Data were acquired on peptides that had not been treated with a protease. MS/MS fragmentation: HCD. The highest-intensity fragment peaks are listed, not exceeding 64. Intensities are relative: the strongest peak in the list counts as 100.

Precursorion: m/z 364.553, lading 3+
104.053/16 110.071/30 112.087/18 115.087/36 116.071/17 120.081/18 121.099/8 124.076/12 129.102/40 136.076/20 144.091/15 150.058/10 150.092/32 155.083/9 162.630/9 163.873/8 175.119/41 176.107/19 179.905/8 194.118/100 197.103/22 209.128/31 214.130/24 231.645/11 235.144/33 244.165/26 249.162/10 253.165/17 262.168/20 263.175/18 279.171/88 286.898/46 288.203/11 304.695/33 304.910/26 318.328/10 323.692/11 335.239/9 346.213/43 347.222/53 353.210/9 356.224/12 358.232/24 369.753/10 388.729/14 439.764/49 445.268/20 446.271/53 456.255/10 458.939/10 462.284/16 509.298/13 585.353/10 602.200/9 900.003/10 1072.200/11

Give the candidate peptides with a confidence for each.
* GRYIRSALR: secure

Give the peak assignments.
112.087	imm(R-NH3)
136.076	imm(Y)
175.119	y1
197.103	b2-NH3
214.130	b2
288.203	y2
323.692	b5++
358.232	y6++
439.764	y7++
446.271	y4
509.298	y8-NH3++
585.353	y5-NH3

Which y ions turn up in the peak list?
y1, y2, y4, y6 and y7.